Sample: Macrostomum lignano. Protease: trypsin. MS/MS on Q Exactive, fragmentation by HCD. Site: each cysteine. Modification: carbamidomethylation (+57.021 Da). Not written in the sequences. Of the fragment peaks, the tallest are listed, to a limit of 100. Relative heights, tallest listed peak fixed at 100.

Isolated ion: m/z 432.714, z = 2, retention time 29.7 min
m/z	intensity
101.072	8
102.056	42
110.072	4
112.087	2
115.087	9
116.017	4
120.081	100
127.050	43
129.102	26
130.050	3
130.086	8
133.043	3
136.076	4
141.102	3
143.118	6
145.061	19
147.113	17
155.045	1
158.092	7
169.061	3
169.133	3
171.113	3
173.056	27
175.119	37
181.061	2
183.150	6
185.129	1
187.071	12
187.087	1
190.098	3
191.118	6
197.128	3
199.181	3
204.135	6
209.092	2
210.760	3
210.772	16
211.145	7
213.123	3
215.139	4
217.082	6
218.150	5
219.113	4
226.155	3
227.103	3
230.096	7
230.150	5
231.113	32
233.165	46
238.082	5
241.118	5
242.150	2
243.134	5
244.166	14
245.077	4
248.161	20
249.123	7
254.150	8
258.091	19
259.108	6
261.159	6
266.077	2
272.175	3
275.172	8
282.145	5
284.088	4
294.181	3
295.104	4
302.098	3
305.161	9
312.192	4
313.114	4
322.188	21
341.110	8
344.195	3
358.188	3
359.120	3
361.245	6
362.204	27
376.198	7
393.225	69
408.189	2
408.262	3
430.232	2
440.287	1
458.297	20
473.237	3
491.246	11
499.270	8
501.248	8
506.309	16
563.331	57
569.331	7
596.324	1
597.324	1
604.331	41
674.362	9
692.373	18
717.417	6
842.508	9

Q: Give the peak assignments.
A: [(175.119, "y_1"), (322.188, "y_2"), (393.225, "y_3"), (506.309, "y_4"), (563.331, "y_5"), (692.373, "y_6"), (173.056, "b_2"), (302.098, "b_3"), (359.120, "b_4"), (158.092, "y_1-NH3"), (305.161, "y_2-NH3"), (376.198, "y_3-NH3"), (674.362, "y_6-H2O"), (155.045, "b_2-H2O"), (284.088, "b_3-H2O"), (341.110, "b_4-H2O"), (145.061, "a_2"), (242.150, "int GIA"), (102.056, "imm. E"), (112.087, "imm. R-NH3"), (120.081, "imm. F")]

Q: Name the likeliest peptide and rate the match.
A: GDEGIAFR
Match probability: 99%